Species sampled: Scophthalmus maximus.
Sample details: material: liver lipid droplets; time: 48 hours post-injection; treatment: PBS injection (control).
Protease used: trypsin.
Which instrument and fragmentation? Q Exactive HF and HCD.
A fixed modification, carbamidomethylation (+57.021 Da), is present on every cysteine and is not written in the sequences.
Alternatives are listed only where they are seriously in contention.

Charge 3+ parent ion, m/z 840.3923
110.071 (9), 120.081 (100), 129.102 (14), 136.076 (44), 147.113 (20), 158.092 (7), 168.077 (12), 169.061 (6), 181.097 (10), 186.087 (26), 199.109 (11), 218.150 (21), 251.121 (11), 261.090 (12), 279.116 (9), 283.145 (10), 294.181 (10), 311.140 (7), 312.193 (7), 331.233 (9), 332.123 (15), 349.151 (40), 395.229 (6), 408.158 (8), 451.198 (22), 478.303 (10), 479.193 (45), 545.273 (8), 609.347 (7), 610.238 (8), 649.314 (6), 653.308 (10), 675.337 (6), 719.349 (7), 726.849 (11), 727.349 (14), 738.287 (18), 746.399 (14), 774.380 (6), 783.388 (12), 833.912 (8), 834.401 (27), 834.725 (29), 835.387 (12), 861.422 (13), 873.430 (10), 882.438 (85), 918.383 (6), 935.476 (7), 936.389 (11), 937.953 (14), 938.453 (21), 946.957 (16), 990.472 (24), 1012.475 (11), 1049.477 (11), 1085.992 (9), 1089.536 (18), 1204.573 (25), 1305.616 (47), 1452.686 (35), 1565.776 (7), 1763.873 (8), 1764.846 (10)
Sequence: QGYFMEPTLFTDVEDHMFLAK (prob. 99%)
Theoretical neutral mass: 2518.1549 Da; Precursor error: +0.1 ppm; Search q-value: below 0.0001
Identified fragments: 120.081 (imm(F)), 882.438 (y15++), 1305.616 (y11), 479.193 (b4-NH3), 136.076 (imm(Y)), 349.151 (b3), 1452.686 (y12), 834.725 (p-NH3+++), 186.087 (b2), 1204.573 (y10), 990.472 (y8), 218.150 (y2), 938.453 (y16-NH3++), 147.113 (y1), 1089.536 (y9), 738.287 (b6-H2O), 946.957 (y16++), 332.123 (b3-NH3), 937.953 (y16-H2O++), 746.399 (y6), 129.102 (y1-H2O), 727.349 (y12++ isotope), 861.422 (y7), 261.090 (internal-ME), 783.388 (y13++), 168.077 (b2-H2O), 251.121 (internal-FM-CO), 726.849 (y12++), 1012.475 (y17++), 199.109 (internal-PT), 936.389 (b8-H2O), 1049.477 (b9-H2O), 478.303 (y4), 294.181 (internal-PTL-H2O), 181.097 (internal-PT-H2O), 283.145 (internal-YF-CO), 873.430 (y15-H2O++), 653.308 (y11++), 331.233 (y3), 279.116 (internal-FM), 110.071 (imm(H)), 408.158 (internal-FME), 1763.873 (y15), 545.273 (y9++), 833.912 (y14++), 610.238 (b5-NH3), 312.193 (internal-PTL), 609.347 (y5), 1565.776 (y13), 311.140 (internal-YF), 158.092 (a2), 675.337 (internal-PTLFTD), 774.380 (y13-H2O++), 169.061 (b2-NH3)